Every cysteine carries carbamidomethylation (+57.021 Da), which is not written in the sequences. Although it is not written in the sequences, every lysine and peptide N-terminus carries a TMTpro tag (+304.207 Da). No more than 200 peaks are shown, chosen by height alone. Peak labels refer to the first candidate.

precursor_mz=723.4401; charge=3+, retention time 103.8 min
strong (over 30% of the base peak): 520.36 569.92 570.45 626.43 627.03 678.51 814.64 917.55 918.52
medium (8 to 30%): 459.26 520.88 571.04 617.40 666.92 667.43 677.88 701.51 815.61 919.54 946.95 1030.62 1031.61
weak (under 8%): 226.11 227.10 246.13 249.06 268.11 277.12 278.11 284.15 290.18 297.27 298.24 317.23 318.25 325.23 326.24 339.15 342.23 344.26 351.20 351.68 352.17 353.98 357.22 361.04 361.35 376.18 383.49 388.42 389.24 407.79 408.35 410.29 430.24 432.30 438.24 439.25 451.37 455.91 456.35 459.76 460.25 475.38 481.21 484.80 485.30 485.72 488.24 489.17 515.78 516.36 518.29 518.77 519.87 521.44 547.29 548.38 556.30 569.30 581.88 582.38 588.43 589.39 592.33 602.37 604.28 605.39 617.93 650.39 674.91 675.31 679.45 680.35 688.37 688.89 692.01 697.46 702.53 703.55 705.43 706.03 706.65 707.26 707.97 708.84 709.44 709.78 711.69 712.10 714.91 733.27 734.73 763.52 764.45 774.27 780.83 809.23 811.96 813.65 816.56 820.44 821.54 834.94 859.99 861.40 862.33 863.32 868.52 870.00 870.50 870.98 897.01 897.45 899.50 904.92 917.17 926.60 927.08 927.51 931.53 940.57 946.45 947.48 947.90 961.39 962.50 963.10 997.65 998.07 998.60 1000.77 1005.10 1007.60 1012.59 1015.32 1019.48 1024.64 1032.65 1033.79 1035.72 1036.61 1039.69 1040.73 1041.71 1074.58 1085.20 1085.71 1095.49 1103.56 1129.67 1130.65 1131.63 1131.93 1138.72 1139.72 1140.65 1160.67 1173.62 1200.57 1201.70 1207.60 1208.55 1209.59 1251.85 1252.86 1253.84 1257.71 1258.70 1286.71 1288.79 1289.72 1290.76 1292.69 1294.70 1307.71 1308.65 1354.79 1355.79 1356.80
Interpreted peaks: 917.55 = y9, 569.92 = b9(2+), 626.43 = b10(2+), 814.64 = b5, 520.36 = b8(2+), 815.61 = b5 isotope, 1030.62 = y10, 677.88 = y14(2+), 617.40 = b10-H2O(2+), 701.51 = b4, 459.26 = y9(2+), 1251.85 = b10, 1252.86 = b10 isotope, 1129.67 = y11, 1138.72 = b9, 602.37 = b3, 1354.79 = y14, 475.38 = a2, 820.44 = y8, 1139.72 = b9 isotope, 317.23 = y3, 430.24 = y4, 1039.69 = b8, 763.52 = y7, 1040.73 = b8 isotope, 764.45 = y7 isotope
Match: VVVVLPGAVLPGDFAIAAR (prob. 0.99)
Modifications: only the fixed ones; Calculated monoisotopic mass: 2167.3054 Da; Error: -3.2 ppm; Bond coverage: 10 of 18; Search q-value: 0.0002; From protein: Phenylalanine--tRNA ligase beta subunit (pheT, A0A291Q3X9); Residues: 98-116; Organism: Streptomyces formicae; Observed mass: 2167.298 Da

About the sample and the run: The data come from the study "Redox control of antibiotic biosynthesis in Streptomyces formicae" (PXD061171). The specimen is from Streptomyces formicae. Sample details: material: whole-cell biomass; medium: SFM agar; time: 5 days growth. Proteins were proteolysed with trypsin. Fragmentation was carried out by CID, with Orbitrap Eclipse as the instrument. Fragment tolerance: 0.5 m/z.